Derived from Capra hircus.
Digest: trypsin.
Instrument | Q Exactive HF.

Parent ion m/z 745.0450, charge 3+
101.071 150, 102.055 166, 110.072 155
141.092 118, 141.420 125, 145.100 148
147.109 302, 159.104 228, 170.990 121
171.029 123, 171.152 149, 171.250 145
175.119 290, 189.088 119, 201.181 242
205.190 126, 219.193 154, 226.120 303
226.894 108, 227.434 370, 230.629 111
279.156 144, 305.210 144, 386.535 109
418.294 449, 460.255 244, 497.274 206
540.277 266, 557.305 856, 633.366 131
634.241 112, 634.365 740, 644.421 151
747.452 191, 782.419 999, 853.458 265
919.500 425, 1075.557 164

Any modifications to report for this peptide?
Yes. On the peptide: an iTRAQ 8-plex tag on the N-terminus.

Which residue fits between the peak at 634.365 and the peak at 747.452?
The interval measures 113.087 and matches leucine or isoleucine (L/I), residue mass 113.084.

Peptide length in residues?
Residue count: 19.

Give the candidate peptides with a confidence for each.
* [iTRAQ8plex]-LTDLGDSSESAAPQPPTSR 99%

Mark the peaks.
y1 175.119; y4 460.255; y4²⁺ 230.629; y5 557.305; y5²⁺ 279.156; y7 782.419; y8 853.458; b1 418.294; b3 634.365; b4 747.452; b6 919.500; y5-NH3 540.277; b8-H2O 1075.557; TS internal 189.088; PQ internal 226.120; Q immonium 101.071; E immonium 102.055

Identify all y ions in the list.
y1, y4, y5, y7 and y8.

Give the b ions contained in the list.
b1, b3, b4 and b6.

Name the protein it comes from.
Phospholipase (PLD2, A0A452FI82), residues 472 to 490.